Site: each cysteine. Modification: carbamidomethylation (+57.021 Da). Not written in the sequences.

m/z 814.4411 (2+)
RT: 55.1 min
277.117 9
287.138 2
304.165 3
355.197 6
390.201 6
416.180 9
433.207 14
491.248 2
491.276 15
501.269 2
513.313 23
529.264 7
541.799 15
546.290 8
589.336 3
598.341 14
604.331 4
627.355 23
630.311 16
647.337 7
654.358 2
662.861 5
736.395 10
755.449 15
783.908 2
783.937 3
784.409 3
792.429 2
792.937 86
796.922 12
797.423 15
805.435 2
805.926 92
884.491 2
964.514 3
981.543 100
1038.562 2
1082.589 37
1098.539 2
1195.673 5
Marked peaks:
981.543: y8
805.926: precursor-NH3++
1082.589: y9
513.313: y4
627.355: y5
755.449: y6
541.799: y9++
491.276: y8++
433.207: b3
598.341: y10++
736.395: y12++
277.117: int(FE)
546.290: b4
647.337: b5
390.201: int(FEI)
355.197: int(PEK)
1195.673: y10
662.861: y11++
589.336: y10-H2O++
304.165: b2
964.514: y8-NH3
491.248: int(FEIT)
1098.539: b9-NH3
805.435: precursor-H2O++
884.491: y7
501.269: b8++
Best candidate: [Carbamyl]-LFEITPEKNPQLR
Estimated probability: 75%
Runners-up: something unlisted 25%

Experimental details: Enzymatic digestion was performed using trypsin. Acquisition details: instrument LTQ Orbitrap, fragmentation CID.